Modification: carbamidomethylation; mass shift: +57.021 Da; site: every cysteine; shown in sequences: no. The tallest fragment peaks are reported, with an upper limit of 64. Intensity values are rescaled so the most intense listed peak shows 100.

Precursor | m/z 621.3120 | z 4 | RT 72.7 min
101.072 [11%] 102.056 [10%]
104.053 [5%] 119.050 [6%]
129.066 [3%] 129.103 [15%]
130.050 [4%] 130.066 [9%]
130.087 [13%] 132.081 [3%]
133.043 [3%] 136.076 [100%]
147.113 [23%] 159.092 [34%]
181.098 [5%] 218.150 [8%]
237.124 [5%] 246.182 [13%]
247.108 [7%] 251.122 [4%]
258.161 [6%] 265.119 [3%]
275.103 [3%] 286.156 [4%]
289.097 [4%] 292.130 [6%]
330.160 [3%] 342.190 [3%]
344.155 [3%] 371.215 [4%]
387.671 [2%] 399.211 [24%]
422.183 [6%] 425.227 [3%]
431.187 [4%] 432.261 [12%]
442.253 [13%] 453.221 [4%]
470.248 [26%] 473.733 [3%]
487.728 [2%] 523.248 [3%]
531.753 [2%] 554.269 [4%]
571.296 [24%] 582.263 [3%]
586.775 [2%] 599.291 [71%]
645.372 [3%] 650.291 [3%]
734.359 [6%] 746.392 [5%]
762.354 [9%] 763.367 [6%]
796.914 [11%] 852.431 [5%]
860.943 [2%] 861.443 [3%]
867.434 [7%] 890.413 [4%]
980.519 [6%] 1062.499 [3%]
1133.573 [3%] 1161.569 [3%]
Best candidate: RANGAEYQTYVRGNEQNVWVK (confidence 0.99)
Modifications: none; Molecular formula: C108H164N34O34; Share of listed intensity explained: 80%; Protein match: Sucrase-isomaltase, intestinal (Sis, F8VQM5); Observed mass: 2481.219 Da; Residues whose order the peaks leave open: R1-N3, Y10-Q16, N17-V18
Labelled peaks: {"immonium Y": 136.076, "b6+": 599.291, "immonium W": 159.092, "b5+": 470.248, "b4+": 399.211, "a6+": 571.296, "y1+": 147.113, "y1-H2O+": 129.103, "y1-NH3+": 130.087, "y2+": 246.182, "a5+": 442.253, "y3+": 432.261, "y13++": 796.914, "immonium Q": 101.072, "immonium E": 102.056, "b7+": 762.354, "int TY-H2O": 247.108, "int VW-CO": 258.161, "a7+": 734.359, "int YQ": 292.130, "y12++": 746.392, "y14-NH3++": 852.431, "int TY-CO": 237.124, "int VW": 286.156, "a4+": 371.215, "b8+": 890.413, "b5-NH3+": 453.221, "int GA": 129.066, "int TY": 265.119, "b3+": 342.190, "y14++ isotope": 861.443, "b6-NH3+": 582.263, "y5+": 645.372, "y14++": 860.943}

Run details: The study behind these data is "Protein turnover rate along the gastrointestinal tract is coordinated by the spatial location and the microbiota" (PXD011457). Origin (species): Mus musculus. Sample conditions: fraction: SAX fraction pH 11. Protease for the digest: trypsin. Ion dissociation was performed by HCD.